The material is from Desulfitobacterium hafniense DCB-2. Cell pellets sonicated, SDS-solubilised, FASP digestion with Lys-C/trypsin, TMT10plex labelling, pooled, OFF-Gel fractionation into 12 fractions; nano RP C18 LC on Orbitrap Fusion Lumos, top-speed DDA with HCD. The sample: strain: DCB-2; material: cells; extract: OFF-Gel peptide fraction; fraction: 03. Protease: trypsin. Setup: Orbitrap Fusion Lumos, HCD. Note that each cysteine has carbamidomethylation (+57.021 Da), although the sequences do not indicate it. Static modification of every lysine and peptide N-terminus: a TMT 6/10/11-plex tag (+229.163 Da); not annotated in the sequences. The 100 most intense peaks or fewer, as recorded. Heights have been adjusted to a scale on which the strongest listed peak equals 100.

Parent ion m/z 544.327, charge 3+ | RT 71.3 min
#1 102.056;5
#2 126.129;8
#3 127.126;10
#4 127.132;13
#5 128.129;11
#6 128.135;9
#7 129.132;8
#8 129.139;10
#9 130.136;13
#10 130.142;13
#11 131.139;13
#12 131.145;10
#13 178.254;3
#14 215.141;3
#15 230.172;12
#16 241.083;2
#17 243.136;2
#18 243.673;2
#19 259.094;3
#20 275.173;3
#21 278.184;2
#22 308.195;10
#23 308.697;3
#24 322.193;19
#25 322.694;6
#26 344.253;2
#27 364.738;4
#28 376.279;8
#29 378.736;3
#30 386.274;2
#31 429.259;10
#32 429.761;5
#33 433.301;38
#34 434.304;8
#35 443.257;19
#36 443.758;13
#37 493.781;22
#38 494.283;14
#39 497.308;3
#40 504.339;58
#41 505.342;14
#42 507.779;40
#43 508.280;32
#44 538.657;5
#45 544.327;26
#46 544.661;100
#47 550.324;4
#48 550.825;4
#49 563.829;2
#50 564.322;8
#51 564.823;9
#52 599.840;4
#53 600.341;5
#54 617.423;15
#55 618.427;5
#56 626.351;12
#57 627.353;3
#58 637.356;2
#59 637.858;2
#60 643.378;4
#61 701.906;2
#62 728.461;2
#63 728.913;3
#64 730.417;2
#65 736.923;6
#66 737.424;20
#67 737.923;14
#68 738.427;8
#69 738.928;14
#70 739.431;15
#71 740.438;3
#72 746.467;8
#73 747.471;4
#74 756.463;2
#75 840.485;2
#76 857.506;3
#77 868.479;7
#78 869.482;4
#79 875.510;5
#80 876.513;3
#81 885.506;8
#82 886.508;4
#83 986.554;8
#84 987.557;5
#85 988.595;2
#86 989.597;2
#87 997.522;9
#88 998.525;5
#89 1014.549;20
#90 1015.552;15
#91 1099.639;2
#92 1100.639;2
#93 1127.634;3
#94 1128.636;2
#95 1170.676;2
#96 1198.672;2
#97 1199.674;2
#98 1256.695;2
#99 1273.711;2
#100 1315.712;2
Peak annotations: imm E at 102.056 | tag reporter at 126.129 | tag reporter at 127.126 | tag reporter at 127.132 | tag reporter at 128.129 | tag reporter at 128.135 | tag reporter at 129.132 | tag reporter at 129.139 | tag reporter at 130.136 | tag reporter at 130.142 | tag reporter at 131.139 | tag reporter at 131.145 | internal-EI-28 at 215.141 | cleaved tag at 230.172 | internal-EE-18 at 241.083 | internal-EI at 243.136 | internal-EE at 259.094 | b3(2+) at 322.193 | b3(2+) isotope at 322.694 | y1 at 376.279 | b4(2+) at 378.736 | b1 at 386.274 | y2 at 433.301 | y2 isotope at 434.304 | b5(2+) at 443.257 | b5(2+) isotope at 443.758 | b2-17 at 497.308 | y3 at 504.339 | y3 isotope at 505.342 | b6(2+) at 507.779 | b6(2+) isotope at 508.280 | prec(3+) at 544.327 | y8-18(2+) at 550.324 | y8-18(2+) isotope at 550.825 | b7(2+) at 564.322 | b7(2+) isotope at 564.823 | b8(2+) at 599.840 | b8(2+) isotope at 600.341 | y4 at 617.423 | y4 isotope at 618.427 | b3-17 at 626.351 | b3-17 isotope at 627.353 | b3 at 643.378 | y5-18 at 728.461 | b4-17 at 739.431 | b4-17 isotope at 740.438 | y5 at 746.467 | y5 isotope at 747.471 | b4 at 756.463 | y6-18 at 857.506 | b5-17 at 868.479 | b5-17 isotope at 869.482 | y6 at 875.510 | y6 isotope at 876.513 | b5 at 885.506 | b5 isotope at 886.508 | a6 at 986.554 | a6 isotope at 987.557 | y7 at 988.595 | y7 isotope at 989.597 | b6-17 at 997.522 | b6-17 isotope at 998.525 | b6 at 1014.549 | b6 isotope at 1015.552 | a7 at 1099.639 | a7 isotope at 1100.639 | b7 at 1127.634 | b7 isotope at 1128.636 | a8 at 1170.676 | b8 at 1198.672 | b8 isotope at 1199.674
Possible sequences:
1. RQEIEEIAGK (confidence 0.99)
PTMs: only the fixed ones; Molecular formula: C65[13C]8H125N17[15N]2O22; Matched intensity: 71%; Species: Desulfitobacterium hafniense; Neutral mass: 1629.959 Da